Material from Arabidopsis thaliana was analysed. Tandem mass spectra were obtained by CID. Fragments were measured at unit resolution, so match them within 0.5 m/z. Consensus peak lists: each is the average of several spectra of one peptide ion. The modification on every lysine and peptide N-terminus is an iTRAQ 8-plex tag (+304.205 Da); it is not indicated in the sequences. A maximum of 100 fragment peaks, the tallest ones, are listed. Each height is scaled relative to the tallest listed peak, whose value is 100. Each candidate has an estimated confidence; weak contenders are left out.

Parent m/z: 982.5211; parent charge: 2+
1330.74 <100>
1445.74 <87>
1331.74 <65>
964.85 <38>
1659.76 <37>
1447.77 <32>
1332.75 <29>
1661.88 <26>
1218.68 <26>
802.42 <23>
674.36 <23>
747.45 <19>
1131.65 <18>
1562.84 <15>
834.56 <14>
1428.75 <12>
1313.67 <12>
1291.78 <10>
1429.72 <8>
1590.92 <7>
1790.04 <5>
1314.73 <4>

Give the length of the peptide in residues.
15 amino acid residues.

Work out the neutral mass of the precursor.
(m/z − 1.00728) × 2 = 1963.028 Da.

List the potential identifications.
VDDLSSQLQTQAAQR
Chance of being right: 0.99

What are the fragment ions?
674.36 -> y6, 802.42 -> y7, 1330.74 -> y12, 1445.74 -> y13, 747.45 -> b4, 834.56 -> b5, 1590.92 -> b12, 1661.88 -> b13, 1790.04 -> b14, 1313.67 -> y12-NH3, 1428.75 -> y13-NH3, 1562.84 -> a12, 1314.73 -> y12-NH3 13C, 1331.74 -> y12 13C, 1429.72 -> y13-NH3 13C

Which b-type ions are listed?
b4, b5, b12, b13 and b14.

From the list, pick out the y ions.
y6, y7, y12 and y13.